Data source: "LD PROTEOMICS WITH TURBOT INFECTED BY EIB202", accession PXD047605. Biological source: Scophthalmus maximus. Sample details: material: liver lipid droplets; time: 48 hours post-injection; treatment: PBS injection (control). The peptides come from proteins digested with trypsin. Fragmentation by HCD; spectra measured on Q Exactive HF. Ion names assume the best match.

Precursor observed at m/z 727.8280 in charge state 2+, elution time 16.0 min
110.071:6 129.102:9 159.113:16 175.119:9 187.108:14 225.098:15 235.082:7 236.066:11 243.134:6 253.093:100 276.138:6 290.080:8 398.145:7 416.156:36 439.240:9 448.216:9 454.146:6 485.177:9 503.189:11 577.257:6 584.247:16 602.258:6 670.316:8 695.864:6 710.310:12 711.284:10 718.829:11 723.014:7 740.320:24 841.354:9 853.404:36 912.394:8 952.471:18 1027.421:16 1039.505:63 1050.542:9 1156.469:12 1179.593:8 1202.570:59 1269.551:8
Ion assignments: 175.119 y1+ +R; 448.216 y4+ +SGE; 577.257 y5+ +E; 740.320 y6+ +Y; 853.404 y7+ +I; 952.471 y8+ +V; 1039.505 y9+ +S; 1202.570 y10+ +Y; 670.316 y11++ +H; 253.093 b2+ +DH; 416.156 b3+ +Y; 503.189 b4+ +S; 602.258 b5+ +V; 235.082 b2-H2O+; 398.145 b3-H2O+; 485.177 b4-H2O+; 584.247 b5-H2O+; 225.098 a2+; 718.829 precursor-H2O++; 159.113 int. SV-CO; 187.108 int. SV; 110.071 H immonium
Match: DHYSVIYESGER
Match probability: 99%
Mods: none; Calculated monoisotopic mass: 1453.6474 Da; Precursor mass error: -4.1 ppm; Bond coverage: 9 of 11; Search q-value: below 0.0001; From protein: Eukaryotic translation initiation factor 3 subunit B (EIF3B, A0A8D3CIM3); Position in protein: 226-237; Precursor neutral mass: 1453.641 Da; Order taken from the database: S9-E11